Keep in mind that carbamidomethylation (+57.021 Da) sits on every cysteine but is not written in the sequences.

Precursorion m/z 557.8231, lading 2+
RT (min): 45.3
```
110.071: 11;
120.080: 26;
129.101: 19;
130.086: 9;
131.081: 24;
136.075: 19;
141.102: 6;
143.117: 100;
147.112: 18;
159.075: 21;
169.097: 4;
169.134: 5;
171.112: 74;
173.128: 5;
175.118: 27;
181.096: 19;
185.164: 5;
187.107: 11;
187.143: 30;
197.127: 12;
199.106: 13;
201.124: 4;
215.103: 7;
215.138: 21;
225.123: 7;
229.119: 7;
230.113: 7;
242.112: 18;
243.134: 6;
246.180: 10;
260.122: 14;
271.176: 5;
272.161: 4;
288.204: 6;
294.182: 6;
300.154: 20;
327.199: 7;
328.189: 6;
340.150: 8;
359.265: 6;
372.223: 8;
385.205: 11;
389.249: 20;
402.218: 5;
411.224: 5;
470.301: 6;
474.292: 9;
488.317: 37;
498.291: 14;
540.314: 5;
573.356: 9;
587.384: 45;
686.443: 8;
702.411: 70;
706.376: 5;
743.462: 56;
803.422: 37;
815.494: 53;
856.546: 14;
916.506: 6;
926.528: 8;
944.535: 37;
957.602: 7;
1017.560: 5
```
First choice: GLELDVVTIR
Confidence: 0.99
Competing matches: none
PTMs: none | Formula: C49H87N13O16 | Theoretical neutral mass: 1113.6394 Da | Precursor mass error: -6.9 ppm | Explained intensity: 57% | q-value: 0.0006 | Taxon: Homo sapiens | Precursor neutral mass: 1113.632 Da | Residues the ladder does not order: G1-L2
Ions assigned:
a2: 143.117
b2: 171.112
y6: 702.411
y7: 815.494
y5: 587.384
y4: 488.317
y8: 944.535
internal TI-CO: 187.143
y1: 175.118
internal TI: 215.138
b3: 300.154
y3: 389.249
internal TI-H2O: 197.127
internal DV-CO: 187.107
y3-NH3: 372.223
y8-H2O: 926.528
internal DV: 215.103
internal LD: 229.119
internal LE-H2O: 225.123
y4-H2O: 470.301
y2: 288.204
internal LE: 243.134
internal VT-CO: 173.128
y2-NH3: 271.176
a3: 272.161
internal VT: 201.124

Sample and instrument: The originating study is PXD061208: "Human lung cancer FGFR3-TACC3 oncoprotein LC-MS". The sample material stems from Homo sapiens. Conditions of this sample: strain: A549; material: cell lysate immunoprecipitate; extract: anti-FLAG immunoprecipitation. The proteins had been digested by trypsin. Acquisition details: instrument Orbitrap Exploris 480, fragmentation HCD.